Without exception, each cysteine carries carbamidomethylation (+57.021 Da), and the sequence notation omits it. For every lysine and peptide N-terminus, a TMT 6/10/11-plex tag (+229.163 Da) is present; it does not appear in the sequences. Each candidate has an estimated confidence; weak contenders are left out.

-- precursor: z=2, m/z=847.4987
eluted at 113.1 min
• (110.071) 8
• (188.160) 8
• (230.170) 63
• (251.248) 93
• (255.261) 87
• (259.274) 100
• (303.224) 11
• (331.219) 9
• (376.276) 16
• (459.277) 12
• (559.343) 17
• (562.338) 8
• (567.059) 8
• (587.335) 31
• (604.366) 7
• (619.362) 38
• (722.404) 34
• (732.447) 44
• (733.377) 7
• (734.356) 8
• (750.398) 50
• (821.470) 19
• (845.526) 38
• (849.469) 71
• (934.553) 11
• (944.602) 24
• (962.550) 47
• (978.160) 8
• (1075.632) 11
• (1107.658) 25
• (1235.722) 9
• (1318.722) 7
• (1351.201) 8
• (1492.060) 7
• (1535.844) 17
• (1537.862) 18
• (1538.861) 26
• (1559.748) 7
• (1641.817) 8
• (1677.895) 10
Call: TQQYVIIGGEK
Match confidence: very high
Modified residues: only the fixed ones; Chemical formula: C71[13C]8H130N16[15N]2O22; Precursor mass error: +0.7 ppm; Intensity explained: 58%; Bond coverage: 9 of 10; From protein: Uncharacterized protein (MGAL_10B044163, A0A8B6CM42); Neutral mass: 1692.983 Da; Order taken from the database: G9-E10
Fragment annotation: tag ion (230.170), a1 (303.224), b1 (331.219), y1 (376.276), b2 (459.277), a3 (559.343), y3 (562.338), b3 (587.335), y4 (619.362), a4 (722.404), y5 (732.447), b4-NH3 (733.377), b4 (750.398), a5 (821.470), y6 (845.526), b5 (849.469), a6 (934.553), y7 (944.602), b6 (962.550), b7 (1075.632), y8 (1107.658), y9 (1235.722), b10 (1318.722)

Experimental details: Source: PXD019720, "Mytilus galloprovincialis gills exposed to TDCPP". Taxon: Mytilus galloprovincialis. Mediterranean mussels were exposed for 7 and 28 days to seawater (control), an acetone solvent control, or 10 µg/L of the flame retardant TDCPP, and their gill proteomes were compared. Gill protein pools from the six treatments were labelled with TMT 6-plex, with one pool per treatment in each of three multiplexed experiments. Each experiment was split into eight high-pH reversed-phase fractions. Sample details: run type: fraction series; material: gills; mixed conditions: control, solvent control (acetone) and TDCPP 10 µg/L at 7 and 28 days; extract: high pH reversed-phase peptide fraction; fraction: fraction 5. The proteins had been digested by trypsin. Acquired on LTQ Orbitrap Elite.